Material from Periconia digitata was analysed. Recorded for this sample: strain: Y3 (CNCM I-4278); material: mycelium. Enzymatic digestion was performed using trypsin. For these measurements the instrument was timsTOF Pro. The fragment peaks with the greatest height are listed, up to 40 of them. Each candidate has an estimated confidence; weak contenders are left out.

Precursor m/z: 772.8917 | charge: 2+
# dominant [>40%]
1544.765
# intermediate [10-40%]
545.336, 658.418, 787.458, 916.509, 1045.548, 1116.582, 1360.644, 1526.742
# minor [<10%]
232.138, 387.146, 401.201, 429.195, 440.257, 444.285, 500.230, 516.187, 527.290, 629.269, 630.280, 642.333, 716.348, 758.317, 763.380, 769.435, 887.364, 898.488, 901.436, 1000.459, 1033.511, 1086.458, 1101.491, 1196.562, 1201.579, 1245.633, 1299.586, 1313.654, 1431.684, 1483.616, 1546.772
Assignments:
m/z 232.138: y2
m/z 444.285: y4
m/z 545.336: y5
m/z 658.418: y6
m/z 787.458: y7
m/z 916.509: y8
m/z 1045.548: y9
m/z 1116.582: y10
m/z 1245.633: y11
m/z 1360.644: y12
m/z 1431.684: y13
m/z 716.348: y13^2
m/z 429.195: b4
m/z 500.230: b5
m/z 629.269: b6
m/z 758.317: b7
m/z 887.364: b8
m/z 1000.459: b9
m/z 1101.491: b10
m/z 1313.654: b12
m/z 898.488: y8-H2O
m/z 1196.562: b11-H2O
m/z 401.201: a4
m/z 1544.765: precursor
m/z 387.146: int. ADEA
Interpretation: IADEAEEELTLVGR (prob. 0.99)
Mods: none
Formula: C65H109N17O26
Calculated mass: 1543.7730 Da
Precursor mass error: -2.7 ppm
Bond coverage: 11 of 13
Source protein: Helix-turn-helix domain-containing protein (PDIGIT_LOCUS8778, A0A9W4UFV3)
Position in protein: 168-181
Taxon: Periconia digitata
Residues whose order the peaks leave open: L11-V12, G13-R14